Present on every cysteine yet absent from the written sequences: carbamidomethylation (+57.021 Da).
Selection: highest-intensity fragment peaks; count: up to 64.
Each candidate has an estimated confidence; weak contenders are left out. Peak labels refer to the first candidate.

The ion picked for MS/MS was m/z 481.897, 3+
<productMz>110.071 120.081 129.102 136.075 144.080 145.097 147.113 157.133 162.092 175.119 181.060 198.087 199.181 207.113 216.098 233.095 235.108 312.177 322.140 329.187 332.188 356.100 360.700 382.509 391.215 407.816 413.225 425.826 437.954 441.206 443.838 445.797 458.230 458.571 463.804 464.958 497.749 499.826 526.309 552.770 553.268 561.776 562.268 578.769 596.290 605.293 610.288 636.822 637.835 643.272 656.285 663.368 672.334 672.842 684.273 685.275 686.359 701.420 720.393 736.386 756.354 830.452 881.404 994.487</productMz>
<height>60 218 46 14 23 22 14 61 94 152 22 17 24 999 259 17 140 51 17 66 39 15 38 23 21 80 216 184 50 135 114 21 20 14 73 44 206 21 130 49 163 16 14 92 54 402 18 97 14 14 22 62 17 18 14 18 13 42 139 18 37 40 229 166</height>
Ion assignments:
- 110.071: imm(H)
- 120.081: imm(F)
- 175.119: y1
- 235.108: b2
- 312.177: y2
- 322.140: b3
- 332.188: y5++
- 360.700: y6++
- 413.225: y3
- 526.309: y4
- 552.770: y9-H2O++
- 553.268: y9-NH3++
- 561.776: y9++
- 596.290: y10-H2O++
- 605.293: y10++
- 663.368: y5
- 720.393: y6
Proposed peptide: SFSQ[Deamidated]LCGHITHR
Chance of being right: 99%
Explained intensity: 35%
Taxon: Homo sapiens
Measured neutral mass: 1442.669 Da
Residues the ladder does not order: S1-F2, Q4-C6

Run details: This sample is of Homo sapiens origin. Fragmented by HCD.